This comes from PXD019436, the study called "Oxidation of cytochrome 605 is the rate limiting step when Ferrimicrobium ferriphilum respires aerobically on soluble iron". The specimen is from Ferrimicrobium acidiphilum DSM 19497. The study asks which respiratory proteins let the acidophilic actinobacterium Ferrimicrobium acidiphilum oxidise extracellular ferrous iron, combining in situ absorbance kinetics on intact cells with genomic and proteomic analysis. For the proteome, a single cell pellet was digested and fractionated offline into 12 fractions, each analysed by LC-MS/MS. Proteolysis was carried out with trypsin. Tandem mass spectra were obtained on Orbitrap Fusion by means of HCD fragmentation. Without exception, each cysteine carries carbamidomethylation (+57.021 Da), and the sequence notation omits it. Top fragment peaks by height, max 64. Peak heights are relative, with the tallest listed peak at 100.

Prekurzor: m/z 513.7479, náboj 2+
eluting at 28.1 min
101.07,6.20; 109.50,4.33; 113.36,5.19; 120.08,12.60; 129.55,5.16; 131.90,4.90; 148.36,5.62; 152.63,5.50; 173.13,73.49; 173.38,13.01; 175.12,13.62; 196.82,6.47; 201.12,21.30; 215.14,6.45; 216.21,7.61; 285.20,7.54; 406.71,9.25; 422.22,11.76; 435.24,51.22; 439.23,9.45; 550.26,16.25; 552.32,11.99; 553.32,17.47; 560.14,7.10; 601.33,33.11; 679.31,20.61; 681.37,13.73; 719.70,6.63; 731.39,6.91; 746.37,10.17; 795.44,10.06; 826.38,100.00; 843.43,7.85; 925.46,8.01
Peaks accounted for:
175.12  y1 +R
435.24  y3 +PY
550.26  y4 +D
679.31  y5 +E
826.38  y6 +F
201.12  b2 +TV
173.13  a2
120.08  immonium F
Interpretation: TVFEDPYR
Match confidence: 99%
Mods: none
Source protein: Putative cytochrome P450 124 (FEAC_27970, A0A0D8FT83)
Position in protein: 348-355
Peptide ends: one end was not made by the enzyme
Residues the ladder does not order: T1-V2, P6-Y7